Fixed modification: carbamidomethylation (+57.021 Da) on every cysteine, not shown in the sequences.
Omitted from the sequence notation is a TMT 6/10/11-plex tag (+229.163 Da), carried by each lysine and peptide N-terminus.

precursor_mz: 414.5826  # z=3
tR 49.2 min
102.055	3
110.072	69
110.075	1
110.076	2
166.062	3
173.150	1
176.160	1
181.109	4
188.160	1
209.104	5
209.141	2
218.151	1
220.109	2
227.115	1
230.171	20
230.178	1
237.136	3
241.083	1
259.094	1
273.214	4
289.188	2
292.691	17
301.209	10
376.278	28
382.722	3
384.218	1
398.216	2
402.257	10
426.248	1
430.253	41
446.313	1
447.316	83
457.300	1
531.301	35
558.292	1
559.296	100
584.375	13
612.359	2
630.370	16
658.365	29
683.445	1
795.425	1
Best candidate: AEEVHAK, 0.99
Formula: C49[13C]8H94N12[15N]2O16
Calculated monoisotopic mass: 1240.7181 Da
Backbone bonds with an ion: 6 of 6
Organism: Desulfitobacterium hafniense
Neutral mass: 1240.726 Da
Interpreted peaks: b3 = 559.296; y2 = 447.316; H immonium = 110.072; b2 = 430.253; a3 = 531.301; b4 = 658.365; y1 = 376.278; intact tag = 230.171; y3^2+ = 292.691; a4 = 630.370; y3 = 584.375; a2 = 402.257; b1 = 301.209; int HA = 209.104; a1 = 273.214; int HA-CO = 181.109; E immonium = 102.055; int VH = 237.136; b5^2+ = 398.216; int VH-CO = 209.141; y4 = 683.445; int EE = 259.094; b5 = 795.425; int EE-H2O = 241.083

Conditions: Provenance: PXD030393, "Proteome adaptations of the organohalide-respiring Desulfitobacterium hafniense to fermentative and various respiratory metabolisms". In terms of species, the sample is from Desulfitobacterium hafniense DCB-2. Recorded for this sample: strain: DCB-2; material: cells; extract: OFF-Gel peptide fraction; fraction: 05. The protein sample was treated with trypsin for digestion. Fragment spectra were generated by HCD and measured on Orbitrap Fusion Lumos.